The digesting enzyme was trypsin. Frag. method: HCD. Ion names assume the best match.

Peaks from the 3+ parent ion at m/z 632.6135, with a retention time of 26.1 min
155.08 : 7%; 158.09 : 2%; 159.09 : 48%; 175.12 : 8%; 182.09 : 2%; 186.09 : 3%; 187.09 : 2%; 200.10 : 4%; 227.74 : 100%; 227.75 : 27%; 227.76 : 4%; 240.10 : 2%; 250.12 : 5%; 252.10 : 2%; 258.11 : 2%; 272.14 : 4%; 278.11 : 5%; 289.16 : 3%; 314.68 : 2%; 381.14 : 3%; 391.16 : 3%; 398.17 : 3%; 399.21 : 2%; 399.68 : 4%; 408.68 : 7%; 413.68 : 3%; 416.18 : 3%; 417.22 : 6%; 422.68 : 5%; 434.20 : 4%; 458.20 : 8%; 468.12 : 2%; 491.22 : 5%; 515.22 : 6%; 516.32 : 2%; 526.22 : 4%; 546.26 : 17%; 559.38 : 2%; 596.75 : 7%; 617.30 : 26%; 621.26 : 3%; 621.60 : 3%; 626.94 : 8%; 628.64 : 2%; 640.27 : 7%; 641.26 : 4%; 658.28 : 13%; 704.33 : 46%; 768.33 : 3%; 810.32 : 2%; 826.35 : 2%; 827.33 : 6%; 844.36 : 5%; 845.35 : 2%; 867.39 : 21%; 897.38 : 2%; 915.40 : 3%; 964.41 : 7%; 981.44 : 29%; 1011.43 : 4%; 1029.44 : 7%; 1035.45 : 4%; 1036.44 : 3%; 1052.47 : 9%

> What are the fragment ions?
| m/z | ion |
|---|---|
| 175.12 | y1 +R |
| 289.16 | y2 +N |
| 417.22 | y3 +Q |
| 546.26 | y4 +E |
| 617.30 | y5 +A |
| 704.33 | y6 +S |
| 867.39 | y7 +Y |
| 434.20 | y7++ |
| 981.44 | y8 +N |
| 491.22 | y8++ |
| 1052.47 | y9 +A |
| 200.10 | b2 +QA |
| 416.18 | b4 +SE |
| 658.28 | b6 +QN |
| 844.36 | b7 +W |
| 915.40 | b8 +A |
| 1029.44 | b9 +N |
| 158.09 | y1-NH3 |
| 272.14 | y2-NH3 |
| 399.21 | y3-H2O |
| 964.41 | y8-NH3 |
| 1035.45 | y9-NH3 |
| 182.09 | b2-H2O |
| 398.17 | b4-H2O |
| 526.22 | b5-H2O |
| 640.27 | b6-H2O |
| 641.26 | b6-NH3 |
| 826.35 | b7-H2O |
| 827.33 | b7-NH3 |
| 897.38 | b8-H2O |
| 1011.43 | b9-H2O |
| 626.94 | precursor-NH3+++ |
| 186.09 | int(AN) |
| 240.10 | int(EQ-H2O) |
| 250.12 | int(NY-CO) |
| 258.11 | int(EQ) |
| 278.11 | int(NY) |
| 159.09 | immonium W |

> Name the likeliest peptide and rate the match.
QASEQNWANYSAEQNR, 0.99

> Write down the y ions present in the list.
y1, y2, y3, y4, y5, y6, y7, y8 and y9.

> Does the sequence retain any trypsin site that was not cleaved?
No, none.

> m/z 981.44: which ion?
The peak at m/z 981.44 belongs to y8, i.e. the last 8 residues (NYSAEQNR), charge 1+.

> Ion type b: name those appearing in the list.
b2, b4, b6, b7, b8 and b9.